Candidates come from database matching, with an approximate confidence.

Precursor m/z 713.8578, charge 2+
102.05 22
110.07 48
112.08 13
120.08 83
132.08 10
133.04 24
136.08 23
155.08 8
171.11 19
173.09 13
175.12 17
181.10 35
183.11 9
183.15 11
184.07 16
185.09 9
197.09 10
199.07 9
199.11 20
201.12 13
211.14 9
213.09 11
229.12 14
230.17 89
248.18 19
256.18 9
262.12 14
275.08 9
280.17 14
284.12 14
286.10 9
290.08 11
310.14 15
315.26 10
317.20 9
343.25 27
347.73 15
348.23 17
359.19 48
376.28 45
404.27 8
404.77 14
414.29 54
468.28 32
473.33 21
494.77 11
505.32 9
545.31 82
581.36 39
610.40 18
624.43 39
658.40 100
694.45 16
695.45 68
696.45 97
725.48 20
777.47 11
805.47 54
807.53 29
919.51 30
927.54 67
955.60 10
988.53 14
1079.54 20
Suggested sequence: (tmt)-SLDLFNC(cam)EVT [98%]
Modifications: a TMT 6/10/11-plex tag on the N-terminus and carbamidomethylation on C7
Error: -0.2 ppm
Termini: one end was not made by the enzyme
Order taken from the database: L2-D3, E8-T10
Peaks accounted for:
y1-H2O: 102.05
imm. F: 120.08
imm. C(cam): 133.04
y2-H2O: 201.12
whole tag: 230.17
b1: 317.20
b3: 545.31
b4: 658.40
a5: 777.47
b5: 805.47
b6: 919.51
b7: 1079.54

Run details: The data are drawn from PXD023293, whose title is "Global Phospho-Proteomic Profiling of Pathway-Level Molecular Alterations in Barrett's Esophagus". Sample organism: Homo sapiens. Proteins were digested with trypsin. The measurements were made on Q Exactive HF-X. Fragment peaks have been charge-reduced to 1+ wherever their charge could be determined.